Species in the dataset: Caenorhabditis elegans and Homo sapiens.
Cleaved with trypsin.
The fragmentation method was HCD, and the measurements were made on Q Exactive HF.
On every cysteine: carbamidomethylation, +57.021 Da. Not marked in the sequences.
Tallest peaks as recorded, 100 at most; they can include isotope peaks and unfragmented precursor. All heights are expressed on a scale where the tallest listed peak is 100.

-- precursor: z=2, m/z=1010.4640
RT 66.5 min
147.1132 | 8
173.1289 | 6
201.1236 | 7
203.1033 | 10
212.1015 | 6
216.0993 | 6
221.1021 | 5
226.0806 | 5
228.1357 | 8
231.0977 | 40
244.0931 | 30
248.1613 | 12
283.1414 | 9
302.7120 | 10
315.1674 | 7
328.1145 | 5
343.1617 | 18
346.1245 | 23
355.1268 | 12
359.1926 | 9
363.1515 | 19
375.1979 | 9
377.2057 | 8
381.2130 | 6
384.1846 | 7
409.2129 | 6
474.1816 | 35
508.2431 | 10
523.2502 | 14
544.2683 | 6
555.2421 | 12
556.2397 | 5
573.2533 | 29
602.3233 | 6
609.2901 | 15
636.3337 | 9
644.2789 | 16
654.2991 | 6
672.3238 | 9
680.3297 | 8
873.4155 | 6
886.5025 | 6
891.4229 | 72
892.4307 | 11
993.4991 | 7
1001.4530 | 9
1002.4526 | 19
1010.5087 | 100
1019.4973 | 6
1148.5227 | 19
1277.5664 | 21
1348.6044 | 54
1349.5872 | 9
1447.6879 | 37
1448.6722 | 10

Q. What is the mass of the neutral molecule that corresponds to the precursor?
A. 2018.913 Da, where the mass equals 2 times (m/z − 1.00728).

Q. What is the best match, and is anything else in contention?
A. TEDQVVAEEQPNATMETK (confident)

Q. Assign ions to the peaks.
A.
mz,ion
891.4229,y8
1348.6044,y12
231.0977,b2
1447.6879,y13
474.1816,b4
244.0931,int DQ
573.2533,b5
346.1245,b3
1277.5664,y11
1002.4526,y9-NH3
1148.5227,y10
343.1617,int DQV
609.2901,y5
555.2421,b5-H2O
248.1613,y2
892.4307,y8 isotope
203.1033,a2
508.2431,y4
1001.4530,b9
283.1414,int PNA
359.1926,y3-H2O
672.3238,b6
228.1357,int QV
680.3297,y6
377.2057,y3
147.1132,y1
216.0993,int DQ-CO
873.4155,y8-H2O
654.2991,b6-H2O
212.1015,int PN
1019.4973,y9
328.1145,b3-H2O

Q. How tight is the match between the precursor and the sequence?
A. Theory gives m/z 1010.4624; the error is then +1.6 ppm.

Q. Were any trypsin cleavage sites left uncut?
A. Count: 0.

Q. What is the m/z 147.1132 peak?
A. The peak at m/z 147.1132 is the ion y1, which here means the last residue (K), charge 1+.